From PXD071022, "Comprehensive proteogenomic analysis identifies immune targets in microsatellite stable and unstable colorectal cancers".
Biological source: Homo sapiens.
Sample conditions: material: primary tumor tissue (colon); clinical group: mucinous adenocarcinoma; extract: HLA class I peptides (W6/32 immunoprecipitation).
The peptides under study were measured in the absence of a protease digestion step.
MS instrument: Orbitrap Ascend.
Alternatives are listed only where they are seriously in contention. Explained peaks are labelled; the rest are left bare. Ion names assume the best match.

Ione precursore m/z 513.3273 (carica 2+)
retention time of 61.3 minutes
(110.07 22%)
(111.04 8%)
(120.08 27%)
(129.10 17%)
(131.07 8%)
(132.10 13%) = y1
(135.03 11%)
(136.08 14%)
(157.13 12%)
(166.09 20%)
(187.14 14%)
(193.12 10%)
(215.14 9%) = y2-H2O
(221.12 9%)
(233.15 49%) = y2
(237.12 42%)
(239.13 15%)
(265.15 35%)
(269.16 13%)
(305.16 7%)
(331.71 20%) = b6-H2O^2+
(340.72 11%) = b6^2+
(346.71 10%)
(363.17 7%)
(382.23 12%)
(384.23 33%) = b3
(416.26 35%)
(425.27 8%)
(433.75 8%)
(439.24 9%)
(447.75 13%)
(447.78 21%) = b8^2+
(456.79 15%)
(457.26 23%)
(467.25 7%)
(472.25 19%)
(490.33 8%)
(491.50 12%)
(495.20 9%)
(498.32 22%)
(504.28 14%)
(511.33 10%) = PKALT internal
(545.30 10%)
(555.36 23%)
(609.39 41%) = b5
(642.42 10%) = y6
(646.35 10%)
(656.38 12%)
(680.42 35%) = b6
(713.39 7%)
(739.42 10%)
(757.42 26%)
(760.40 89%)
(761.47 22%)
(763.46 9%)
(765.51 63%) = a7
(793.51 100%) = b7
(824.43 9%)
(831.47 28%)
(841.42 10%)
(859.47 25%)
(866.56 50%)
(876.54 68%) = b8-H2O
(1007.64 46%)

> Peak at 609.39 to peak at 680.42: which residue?
The observed gap, 71.03, agrees with the residue mass of alanine (A), 71.04.

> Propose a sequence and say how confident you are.
RLNPKALTL
Estimated confidence: 0.99
Another precursor seems to contribute: RSLSTTNVF, 2+, precursor 512.78. Ions: y1 166.09 | y2 265.15 | b5 545.30 | b6 646.35 | b7 760.40 | b8 859.47